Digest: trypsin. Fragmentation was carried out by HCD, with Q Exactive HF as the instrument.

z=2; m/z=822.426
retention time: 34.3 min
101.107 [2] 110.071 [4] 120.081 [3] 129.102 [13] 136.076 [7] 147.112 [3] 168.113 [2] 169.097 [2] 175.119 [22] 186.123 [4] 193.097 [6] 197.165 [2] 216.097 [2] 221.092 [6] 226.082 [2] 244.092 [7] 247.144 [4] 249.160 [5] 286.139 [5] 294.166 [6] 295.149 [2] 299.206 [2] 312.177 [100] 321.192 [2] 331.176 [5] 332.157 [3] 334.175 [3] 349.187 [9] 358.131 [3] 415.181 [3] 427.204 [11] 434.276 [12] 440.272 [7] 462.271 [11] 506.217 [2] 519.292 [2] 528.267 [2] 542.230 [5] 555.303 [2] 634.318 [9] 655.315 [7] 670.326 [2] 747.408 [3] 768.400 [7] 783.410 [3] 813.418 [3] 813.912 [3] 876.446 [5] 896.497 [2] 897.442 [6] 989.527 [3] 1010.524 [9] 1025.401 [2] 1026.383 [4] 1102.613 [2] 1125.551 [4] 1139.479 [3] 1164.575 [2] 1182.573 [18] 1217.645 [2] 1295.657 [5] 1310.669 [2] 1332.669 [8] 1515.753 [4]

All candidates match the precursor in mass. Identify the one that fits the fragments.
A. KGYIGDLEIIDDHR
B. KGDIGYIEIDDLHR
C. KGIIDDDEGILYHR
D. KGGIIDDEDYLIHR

Choice A, KGYIGDLEIIDDHR. Matched fragment ions of the b and y series: 23 for A, 13 for B, 6 for C and 5 for D.

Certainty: 0.99
Fragment matches: 175.12 = y1, 312.18 = y2, 427.20 = y3, 542.23 = y4, 655.32 = y5, 768.40 = y6, 897.44 = y7, 1010.52 = y8, 1125.55 = y9, 1182.57 = y10, 1295.66 = y11, 1515.75 = y13, 186.12 = b2, 349.19 = b3, 462.27 = b4, 519.29 = b5, 634.32 = b6, 747.41 = b7, 876.45 = b8, 989.53 = b9, 1102.61 = b10, 1217.65 = b11, 1332.67 = b12, 294.17 = y2-H2O, 295.15 = y2-NH3, 168.11 = b2-H2O, 169.10 = b2-NH3, 331.18 = b3-H2O, 332.16 = b3-NH3, 101.11 = a1, 321.19 = a3, 434.28 = a4, 813.42 = precursor-H2O^2+, 813.91 = precursor-NH3^2+, 193.10 = GY-CO internal, 221.09 = GY internal, 286.14 = IGD internal, 334.18 = GYI internal, 415.18 = GDLE internal, 110.07 = Imm-H, 136.08 = Imm-Y